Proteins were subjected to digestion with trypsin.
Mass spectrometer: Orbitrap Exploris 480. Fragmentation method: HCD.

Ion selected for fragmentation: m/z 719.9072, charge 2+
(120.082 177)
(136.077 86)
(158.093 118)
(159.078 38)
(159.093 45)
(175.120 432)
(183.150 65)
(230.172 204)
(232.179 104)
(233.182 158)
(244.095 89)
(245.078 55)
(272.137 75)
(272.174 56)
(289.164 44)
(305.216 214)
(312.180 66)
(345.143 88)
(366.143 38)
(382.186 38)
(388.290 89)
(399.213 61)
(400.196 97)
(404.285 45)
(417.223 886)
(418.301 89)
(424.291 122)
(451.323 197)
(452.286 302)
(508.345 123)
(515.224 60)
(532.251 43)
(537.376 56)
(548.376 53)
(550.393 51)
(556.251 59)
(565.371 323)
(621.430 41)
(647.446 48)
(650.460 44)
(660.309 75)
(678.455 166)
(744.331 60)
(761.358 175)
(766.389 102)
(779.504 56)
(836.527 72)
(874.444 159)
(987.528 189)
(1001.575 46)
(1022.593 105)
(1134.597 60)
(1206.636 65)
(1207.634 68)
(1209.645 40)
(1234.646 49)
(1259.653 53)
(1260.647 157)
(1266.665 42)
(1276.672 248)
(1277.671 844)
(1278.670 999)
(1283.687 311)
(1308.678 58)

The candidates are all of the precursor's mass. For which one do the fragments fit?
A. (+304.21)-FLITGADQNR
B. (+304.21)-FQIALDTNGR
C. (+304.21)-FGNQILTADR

(+304.21)-FLITGADQNR, choice A.

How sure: secure
Ion assignments: 175.120 (y1) | 289.164 (y2) | 417.223 (y3) | 532.251 (y4) | 660.309 (y6) | 761.358 (y7) | 874.444 (y8) | 987.528 (y9) | 452.286 (b1) | 565.371 (b2) | 678.455 (b3) | 779.504 (b4) | 836.527 (b5) | 1022.593 (b7) | 158.093 (y1-NH3) | 272.137 (y2-NH3) | 399.213 (y3-H2O) | 400.196 (y3-NH3) | 515.224 (y4-NH3) | 744.331 (y7-NH3) | 424.291 (a1) | 537.376 (a2) | 650.460 (a3) | 159.078 (int TG) | 244.095 (int DQ) | 345.143 (int TGAD) | 120.082 (imm. F) | 305.216 (whole tag)